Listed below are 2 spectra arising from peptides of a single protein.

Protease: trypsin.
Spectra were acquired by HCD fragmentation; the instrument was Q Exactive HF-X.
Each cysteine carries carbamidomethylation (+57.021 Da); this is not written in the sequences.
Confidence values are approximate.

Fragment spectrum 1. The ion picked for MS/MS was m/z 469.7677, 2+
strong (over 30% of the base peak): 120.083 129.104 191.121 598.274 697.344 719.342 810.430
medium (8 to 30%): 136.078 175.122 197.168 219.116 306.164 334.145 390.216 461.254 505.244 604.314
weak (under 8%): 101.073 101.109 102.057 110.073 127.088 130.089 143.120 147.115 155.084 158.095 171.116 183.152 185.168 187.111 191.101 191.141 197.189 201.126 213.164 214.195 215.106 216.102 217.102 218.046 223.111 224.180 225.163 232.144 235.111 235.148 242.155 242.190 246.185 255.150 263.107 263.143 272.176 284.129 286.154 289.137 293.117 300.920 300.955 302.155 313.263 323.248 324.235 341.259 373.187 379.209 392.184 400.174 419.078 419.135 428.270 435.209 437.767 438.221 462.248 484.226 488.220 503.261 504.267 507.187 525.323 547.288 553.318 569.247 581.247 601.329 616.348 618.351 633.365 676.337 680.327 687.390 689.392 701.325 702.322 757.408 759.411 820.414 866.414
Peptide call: KIVYEMR
ID confidence: 0.99
Other possibilities: none in contention
Peak annotations: a1 = 101.109, Imm-E = 102.057, Imm-Y = 136.078, y1-NH3 = 158.095, y1 = 175.122, a2 = 214.195, b2-H2O = 224.180, b2-NH3 = 225.163, b2 = 242.190, y2-NH3 = 289.137, y2 = 306.164, a3 = 313.263, b3-H2O = 323.248, b3-NH3 = 324.235, b3 = 341.259, y3 = 435.209, prec-NH3++ = 461.254, y4-NH3 = 581.247, y4 = 598.274, b5-NH3 = 616.348, b5 = 633.365, y5 = 697.344, y6 = 810.430
Another precursor seems to contribute: AFDVDSQR, charge 2, m/z 469.23; its peaks: b2 = 219.116, b3 = 334.145, y3 = 390.216, y4 = 505.244, y5 = 604.314, y6 = 719.342, y7 = 866.414

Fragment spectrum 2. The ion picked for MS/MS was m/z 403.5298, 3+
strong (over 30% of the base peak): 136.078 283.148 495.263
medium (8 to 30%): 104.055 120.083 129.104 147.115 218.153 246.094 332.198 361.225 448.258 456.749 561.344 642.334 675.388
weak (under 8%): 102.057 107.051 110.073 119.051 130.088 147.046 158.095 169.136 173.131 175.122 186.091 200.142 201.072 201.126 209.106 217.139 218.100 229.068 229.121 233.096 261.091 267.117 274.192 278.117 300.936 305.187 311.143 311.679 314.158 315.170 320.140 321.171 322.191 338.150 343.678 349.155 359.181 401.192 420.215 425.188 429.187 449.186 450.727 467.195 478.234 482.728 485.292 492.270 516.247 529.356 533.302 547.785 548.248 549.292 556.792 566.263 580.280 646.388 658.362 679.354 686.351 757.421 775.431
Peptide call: LMYDHGM(+15.99)IGR
ID confidence: 0.99
Other possibilities: none in contention
Peak annotations: Imm-M = 104.055, Imm-H = 110.073, Imm-Y = 136.078, y1-NH3 = 158.095, y1 = 175.122, a2 = 217.139, y6-CH4SO++ = 311.679, y6++ = 343.678, y7++ = 401.192, y8-CH4SO++ = 450.727, y8++ = 482.728, y5-CH4SO = 485.292, y4 = 492.270, y9-CH4SO++ = 516.247, y9++ = 548.248, y5 = 549.292, y6 = 686.351

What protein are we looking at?
Coproheme decarboxylase (hemQ, A0A1D2LJE6, Brochothrix thermosphacta).

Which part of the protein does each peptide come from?
LMYDHGMIGR (166-175), KIVYEMR (210-216).

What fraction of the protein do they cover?
17 of the 247 residues, or 7%.